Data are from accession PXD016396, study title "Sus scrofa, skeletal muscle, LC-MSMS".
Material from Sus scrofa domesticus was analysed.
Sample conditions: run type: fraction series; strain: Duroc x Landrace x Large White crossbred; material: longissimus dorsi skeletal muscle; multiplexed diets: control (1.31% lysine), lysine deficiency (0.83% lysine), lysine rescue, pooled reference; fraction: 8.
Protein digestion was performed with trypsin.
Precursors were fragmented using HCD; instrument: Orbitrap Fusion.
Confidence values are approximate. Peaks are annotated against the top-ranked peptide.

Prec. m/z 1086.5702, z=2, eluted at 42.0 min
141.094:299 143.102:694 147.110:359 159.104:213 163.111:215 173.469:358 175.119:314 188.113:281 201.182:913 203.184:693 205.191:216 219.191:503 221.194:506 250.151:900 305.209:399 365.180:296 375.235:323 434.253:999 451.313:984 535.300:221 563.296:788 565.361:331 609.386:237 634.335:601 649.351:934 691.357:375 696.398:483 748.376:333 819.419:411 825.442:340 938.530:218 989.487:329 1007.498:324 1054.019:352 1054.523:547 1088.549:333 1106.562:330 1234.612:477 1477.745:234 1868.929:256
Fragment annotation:
- 434.253: b1
- 451.313: y1
- 535.300: a2
- 563.296: b2
- 565.361: y2
- 634.335: b3
- 691.357: b4
- 696.398: y3
- 748.376: b5
- 819.419: b6
- 825.442: y4
- 938.530: y5
- 989.487: b8-H2O
- 1007.498: b8
- 1088.549: b9-H2O
- 1106.562: b9
- 1234.612: b10
Proposed peptide: (itraq8)-EEAGGATSVQIEMNK(itraq8)
Confidence: 99%
Theoretical neutral mass: 2171.1354 Da; Precursor mass error: -4.4 ppm; Bonds covered: 13 of 14; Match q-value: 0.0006; Residues whose order the peaks leave open: T7-S8